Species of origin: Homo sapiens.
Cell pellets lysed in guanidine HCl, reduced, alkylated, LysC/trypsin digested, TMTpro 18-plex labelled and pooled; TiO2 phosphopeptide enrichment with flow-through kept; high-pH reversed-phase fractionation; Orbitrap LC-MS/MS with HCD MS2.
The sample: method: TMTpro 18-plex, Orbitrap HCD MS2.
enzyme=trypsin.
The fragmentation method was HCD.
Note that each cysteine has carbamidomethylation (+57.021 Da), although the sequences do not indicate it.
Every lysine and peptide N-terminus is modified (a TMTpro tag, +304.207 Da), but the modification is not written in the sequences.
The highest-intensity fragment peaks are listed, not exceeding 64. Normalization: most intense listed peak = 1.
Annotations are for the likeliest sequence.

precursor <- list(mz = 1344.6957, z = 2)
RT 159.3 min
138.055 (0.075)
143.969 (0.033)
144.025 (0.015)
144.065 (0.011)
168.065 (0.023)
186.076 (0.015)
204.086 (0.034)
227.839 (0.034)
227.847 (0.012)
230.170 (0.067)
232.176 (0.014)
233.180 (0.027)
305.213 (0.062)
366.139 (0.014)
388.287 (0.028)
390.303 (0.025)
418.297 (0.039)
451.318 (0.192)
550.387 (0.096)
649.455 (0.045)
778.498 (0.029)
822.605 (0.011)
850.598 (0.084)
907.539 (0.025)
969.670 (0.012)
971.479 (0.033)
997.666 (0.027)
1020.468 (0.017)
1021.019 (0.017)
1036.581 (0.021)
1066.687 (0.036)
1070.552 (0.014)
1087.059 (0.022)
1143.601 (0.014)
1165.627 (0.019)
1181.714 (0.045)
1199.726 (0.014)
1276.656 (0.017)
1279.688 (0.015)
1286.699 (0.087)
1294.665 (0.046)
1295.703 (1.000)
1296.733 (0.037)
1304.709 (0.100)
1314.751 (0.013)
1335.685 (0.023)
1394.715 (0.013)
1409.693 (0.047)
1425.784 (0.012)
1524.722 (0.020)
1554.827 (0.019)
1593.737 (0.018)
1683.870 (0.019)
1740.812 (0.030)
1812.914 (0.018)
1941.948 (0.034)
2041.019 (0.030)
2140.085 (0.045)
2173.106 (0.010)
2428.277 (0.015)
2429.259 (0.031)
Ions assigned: 451.318 y1 +K; 550.387 y2 +V; 649.455 y3 +V; 778.498 y4 +E; 907.539 y5 +E; 1036.581 y6 +E; 1165.627 y7 +E; 1294.665 y8 +E; 1409.693 y9 +D; 1524.722 y10 +D; 418.297 b1 +L; 850.598 b2 +K; 997.666 b3 +F; 1279.688 b5 +S[Phospho]D; 1394.715 b6 +D; 1020.468 b11(2+); 1276.656 y8-H2O; 1593.737 y11-H3PO4; 1740.812 y12-H3PO4; 2173.106 y13-H3PO4; 1087.059 y13-H3PO4(2+); 1066.687 b4-H3PO4; 1181.714 b5-H3PO4; 1296.733 b6-H3PO4; 1425.784 b7-H3PO4; 1554.827 b8-H3PO4; 1683.870 b9-H3PO4; 1812.914 b10-H3PO4; 1941.948 b11-H3PO4; 971.479 b11-H3PO4(2+); 2041.019 b12-H3PO4; 1021.019 b12-H3PO4(2+); 2140.085 b13-H3PO4; 1070.552 b13-H3PO4(2+); 390.303 a1; 822.605 a2; 969.670 a3; 1295.703 p-H3PO4(2+); 1335.685 p-H2O(2+); 305.213 cleaved tag
Proposed peptide: LKFS[Phospho]DDEEEEEVVK, near certain
PTMs: phosphorylation on S4 | Formula: C97[13C]21H190N19[15N]6O42P | Backbone bonds with an ion: 13 of 13 | Taxon: Homo sapiens | Precursor neutral mass: 2687.377 Da